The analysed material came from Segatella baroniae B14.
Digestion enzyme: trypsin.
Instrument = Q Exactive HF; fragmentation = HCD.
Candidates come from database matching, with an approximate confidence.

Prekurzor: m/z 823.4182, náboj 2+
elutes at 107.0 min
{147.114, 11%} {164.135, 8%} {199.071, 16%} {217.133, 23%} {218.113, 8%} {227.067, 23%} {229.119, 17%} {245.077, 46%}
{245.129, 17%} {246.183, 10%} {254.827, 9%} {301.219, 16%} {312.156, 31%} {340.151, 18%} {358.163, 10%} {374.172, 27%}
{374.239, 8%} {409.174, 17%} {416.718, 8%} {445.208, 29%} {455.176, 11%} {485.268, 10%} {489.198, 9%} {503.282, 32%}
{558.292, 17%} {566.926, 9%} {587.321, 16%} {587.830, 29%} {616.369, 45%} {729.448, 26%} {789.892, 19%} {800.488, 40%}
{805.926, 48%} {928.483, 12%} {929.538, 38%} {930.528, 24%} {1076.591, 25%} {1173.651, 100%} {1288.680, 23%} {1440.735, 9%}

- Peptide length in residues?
  14 residues long.

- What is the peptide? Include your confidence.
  {"EDIDPFEAIIEQVK": "99%"}

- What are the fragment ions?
  147.11 [y1], 246.18 [y2], 374.24 [y3], 503.28 [y4], 616.37 [y5], 729.45 [y6], 800.49 [y7], 929.54 [y8], 1076.59 [y9], 1173.65 [y10], 587.32 [y10²⁺], 1288.68 [y11], 245.08 [b2], 358.16 [b3], 485.27 [y4-H2O], 227.07 [b2-H2O], 340.15 [b3-H2O], 455.18 [b4-H2O], 217.13 [PF-CO internal], 229.12 [DI internal], 245.13 [PF internal], 374.17 [PFE internal], 445.21 [PFEA internal], 489.20 [DPFE internal], 558.29 [PFEAI internal]